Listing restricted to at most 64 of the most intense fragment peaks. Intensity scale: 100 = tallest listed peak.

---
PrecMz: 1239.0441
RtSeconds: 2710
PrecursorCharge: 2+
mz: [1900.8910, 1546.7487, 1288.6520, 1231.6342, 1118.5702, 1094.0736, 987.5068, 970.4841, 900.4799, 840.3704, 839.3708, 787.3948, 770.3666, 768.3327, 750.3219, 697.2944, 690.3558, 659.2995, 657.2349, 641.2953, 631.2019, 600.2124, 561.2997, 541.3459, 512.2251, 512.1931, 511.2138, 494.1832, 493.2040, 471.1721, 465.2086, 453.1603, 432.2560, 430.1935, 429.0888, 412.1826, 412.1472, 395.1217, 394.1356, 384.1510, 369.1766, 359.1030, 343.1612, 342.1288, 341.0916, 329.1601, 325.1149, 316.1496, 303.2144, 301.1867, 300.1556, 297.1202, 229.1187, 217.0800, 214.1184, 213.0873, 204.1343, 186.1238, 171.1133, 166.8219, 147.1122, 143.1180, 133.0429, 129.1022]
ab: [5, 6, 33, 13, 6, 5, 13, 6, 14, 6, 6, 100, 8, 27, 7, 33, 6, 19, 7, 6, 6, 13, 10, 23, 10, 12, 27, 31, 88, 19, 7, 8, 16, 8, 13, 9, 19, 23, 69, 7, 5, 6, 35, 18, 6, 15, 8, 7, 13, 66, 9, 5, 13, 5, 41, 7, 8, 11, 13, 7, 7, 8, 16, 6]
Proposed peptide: [Carbamyl]-AVESC[Carbamidomethyl]PDEEEGPFSLPEEERK
Reliability: 99%
Modifications: carbamylation on the N-terminus and carbamidomethylation on C5; Molecular formula: C103H157N27O42S; Theoretical neutral mass: 2476.0700 Da; Precursor error: +1.5 ppm; Matched intensity: 40%; From protein: Rho guanine nucleotide exchange factor 18 (ARHGEF18, Q6ZSZ5); Location: 784-804; Taxon: Homo sapiens; Stretches of unproven order: A1-V2, C5-E8, P12-F13, P16-E17
Peak identities:
mz,ion
147.1122,y(1) +K
303.2144,y(2) +R
432.2560,y(3) +E
561.2997,y(4) +E
787.3948,y(6) +PE
900.4799,y(7) +L
987.5068,y(8) +S
1231.6342,y(10) +PF
1288.6520,y(11) +G
1546.7487,y(13) +EE
214.1184,b(2) +[Carbamyl]-AV
343.1612,b(3) +E
430.1935,b(4) +S
129.1022,y(1)-H2O
770.3666,y(6)-NH3
970.4841,y(8)-NH3
412.1826,b(4)-H2O
186.1238,a(2)
316.1496,int(VES)
342.1288,int(PDE)
471.1721,int(PDEE)
600.2124,int(PDEEE)
657.2349,int(PDEEEG)
133.0429,immonium C(cam)

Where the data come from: Source species: Homo sapiens. Experimental condition: clinical group: histologically normal; time: adult; material: CD4+ T cells; extract: basic reversed-phase peptide fractionation; method: basic reversed-phase fractionation, LTQ Orbitrap Velos; fraction: 07. The proteins were cleaved with trypsin. Fragmentation = HCD.